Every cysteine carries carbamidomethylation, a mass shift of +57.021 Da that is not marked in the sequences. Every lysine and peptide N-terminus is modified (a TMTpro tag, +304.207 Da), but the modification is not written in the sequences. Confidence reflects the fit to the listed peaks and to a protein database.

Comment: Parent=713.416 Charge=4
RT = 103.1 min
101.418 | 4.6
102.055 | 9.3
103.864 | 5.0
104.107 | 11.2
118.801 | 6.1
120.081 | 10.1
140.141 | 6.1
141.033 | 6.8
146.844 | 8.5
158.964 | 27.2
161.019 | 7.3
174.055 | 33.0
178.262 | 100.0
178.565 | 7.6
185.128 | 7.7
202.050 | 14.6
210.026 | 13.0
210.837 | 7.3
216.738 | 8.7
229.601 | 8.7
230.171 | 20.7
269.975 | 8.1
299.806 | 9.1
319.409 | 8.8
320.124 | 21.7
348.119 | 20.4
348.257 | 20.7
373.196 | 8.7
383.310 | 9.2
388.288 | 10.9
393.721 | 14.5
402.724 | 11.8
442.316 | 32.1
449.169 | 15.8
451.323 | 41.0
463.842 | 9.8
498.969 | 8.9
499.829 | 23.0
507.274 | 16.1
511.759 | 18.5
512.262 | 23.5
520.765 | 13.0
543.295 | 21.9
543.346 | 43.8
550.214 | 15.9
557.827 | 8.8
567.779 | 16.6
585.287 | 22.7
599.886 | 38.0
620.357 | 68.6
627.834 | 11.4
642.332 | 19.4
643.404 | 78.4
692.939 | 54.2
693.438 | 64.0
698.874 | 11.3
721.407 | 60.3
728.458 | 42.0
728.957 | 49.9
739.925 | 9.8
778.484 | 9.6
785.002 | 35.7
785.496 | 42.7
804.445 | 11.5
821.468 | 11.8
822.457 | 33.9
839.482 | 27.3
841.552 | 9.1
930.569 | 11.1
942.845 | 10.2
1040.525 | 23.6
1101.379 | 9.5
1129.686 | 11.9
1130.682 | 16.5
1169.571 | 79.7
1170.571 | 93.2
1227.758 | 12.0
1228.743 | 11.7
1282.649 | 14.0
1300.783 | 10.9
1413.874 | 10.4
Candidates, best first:
1) DSITTW[Dioxidation]EILAVSLSDKK - 90%
Calculated monoisotopic mass: 2849.6208 Da
Precursor neutral mass: 2849.635 Da
Stretches of unproven order: D1-S2
Peak assignments: 451.323 (y1); 442.316 (y2++); 499.829 (y3++); 543.346 (y4++); 599.886 (y5++); 643.404 (y6++); 692.939 (y7++); 728.458 (y8++); 785.002 (y9++); 841.552 (y10++); 507.274 (b2); 620.357 (b3); 721.407 (b4); 822.457 (b5); 1040.525 (b6); 1169.571 (b7); 1282.649 (b8); 804.445 (b5-H2O); 449.169 (internal-TW[Dioxidation]E); 550.214 (internal-TTW[Dioxidation]E); 102.055 (imm(E)); 693.438 (y7++ isotope); 728.957 (y8++ isotope); 1170.571 (b7 isotope)

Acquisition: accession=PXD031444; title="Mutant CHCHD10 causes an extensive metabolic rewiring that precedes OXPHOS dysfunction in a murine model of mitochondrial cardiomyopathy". Taxonomy: Mus musculus. Sample details: material: heart. The proteins were cleaved with trypsin. Fragmentation by HCD; spectra measured on Orbitrap Fusion Lumos.